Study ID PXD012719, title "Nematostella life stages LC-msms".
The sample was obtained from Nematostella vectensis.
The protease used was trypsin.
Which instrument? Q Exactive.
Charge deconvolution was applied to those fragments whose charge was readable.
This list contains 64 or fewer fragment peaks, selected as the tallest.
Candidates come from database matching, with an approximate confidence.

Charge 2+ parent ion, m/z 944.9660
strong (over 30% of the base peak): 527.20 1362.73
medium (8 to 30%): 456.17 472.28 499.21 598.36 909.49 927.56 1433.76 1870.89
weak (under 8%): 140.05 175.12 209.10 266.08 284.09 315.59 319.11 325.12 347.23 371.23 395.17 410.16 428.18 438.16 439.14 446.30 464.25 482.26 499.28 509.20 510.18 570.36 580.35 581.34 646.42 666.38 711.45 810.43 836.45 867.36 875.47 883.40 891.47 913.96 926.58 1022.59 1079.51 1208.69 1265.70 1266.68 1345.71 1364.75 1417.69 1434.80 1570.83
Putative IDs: {"C(+57.02)GTHAPGWIVGSH(+57.02)PSLR": "90%"}
Calculated monoisotopic mass: 1887.9162 Da; Mass error: +0.6 ppm; Residues whose order the peaks leave open: C1-G2, G7-W8, G11-S12, P14-L16
Labelled peaks: 1362.73 y12, 527.20 b5, 499.21 a5, 472.28 y4, 456.17 b4, 1433.76 y13, 909.49 y8, 810.43 y7, 1022.59 y9, 509.20 b5-H2O, 438.16 b4-H2O, 428.18 a4, 209.10 int(HA), 1570.83 y14, 867.36 b8, 1265.70 y11, 1345.71 y12-NH3, 666.38 y5, 175.12 y1, 1079.51 b10, 836.45 y15²⁺, 319.11 b3, 891.47 y8-H2O